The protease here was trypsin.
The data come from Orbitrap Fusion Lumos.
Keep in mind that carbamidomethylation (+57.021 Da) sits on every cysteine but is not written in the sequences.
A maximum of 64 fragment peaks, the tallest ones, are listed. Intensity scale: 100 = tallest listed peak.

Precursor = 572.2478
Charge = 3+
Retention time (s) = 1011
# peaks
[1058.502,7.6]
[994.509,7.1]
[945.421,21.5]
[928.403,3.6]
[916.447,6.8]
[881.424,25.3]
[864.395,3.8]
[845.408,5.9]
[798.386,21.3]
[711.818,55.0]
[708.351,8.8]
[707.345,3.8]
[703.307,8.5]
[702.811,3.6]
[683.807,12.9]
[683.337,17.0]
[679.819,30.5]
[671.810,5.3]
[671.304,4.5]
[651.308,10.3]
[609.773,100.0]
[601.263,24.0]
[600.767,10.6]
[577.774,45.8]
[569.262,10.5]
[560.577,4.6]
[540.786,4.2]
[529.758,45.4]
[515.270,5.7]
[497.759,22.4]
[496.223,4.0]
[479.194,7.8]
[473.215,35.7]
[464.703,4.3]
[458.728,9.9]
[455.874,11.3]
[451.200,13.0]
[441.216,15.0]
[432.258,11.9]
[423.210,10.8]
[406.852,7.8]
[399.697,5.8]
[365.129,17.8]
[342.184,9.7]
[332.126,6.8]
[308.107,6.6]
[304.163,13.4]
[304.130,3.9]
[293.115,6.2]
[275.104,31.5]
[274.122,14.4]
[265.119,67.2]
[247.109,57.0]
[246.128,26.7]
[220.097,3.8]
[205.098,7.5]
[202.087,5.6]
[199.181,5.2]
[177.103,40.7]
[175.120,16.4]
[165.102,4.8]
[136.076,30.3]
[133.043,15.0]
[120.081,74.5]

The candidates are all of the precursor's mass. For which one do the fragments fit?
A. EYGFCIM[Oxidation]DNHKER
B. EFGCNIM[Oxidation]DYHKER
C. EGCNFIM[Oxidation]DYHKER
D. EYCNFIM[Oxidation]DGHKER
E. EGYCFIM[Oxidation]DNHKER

Answer: A
Per candidate, the matched b and y ions number 13 for A, 3 for B, 3 for C, 5 for D and 10 for E.

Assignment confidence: firm, 99%
What each peak is:
120.081: Imm-F
133.043: Imm-C(cam)
136.076: Imm-Y
175.120: y1
177.103: int GF-CO
205.098: int GF
246.128: int CI-CO
265.119: a2
274.122: int CI
275.104: b2-H2O
293.115: b2
304.163: y2
308.107: int FC
332.126: b3-H2O
342.184: y5++
365.129: int GFC
399.697: y6++
432.258: y3
441.216: y7-CH4SO++
455.874: y10+++
464.703: y7-NH3++
473.215: y7++
479.194: b4-H2O
497.759: y8-CH4SO++
529.758: y8++
577.774: y9-CH4SO++
600.767: y9-H2O++
601.263: y9-NH3++
609.773: y9++
679.819: y11-CH4SO++
702.811: y11-H2O++
703.307: y11-NH3++
711.818: y11++
798.386: y6
881.424: y7-CH4SO
928.403: y7-NH3
945.421: y7
994.509: y8-CH4SO
1058.502: y8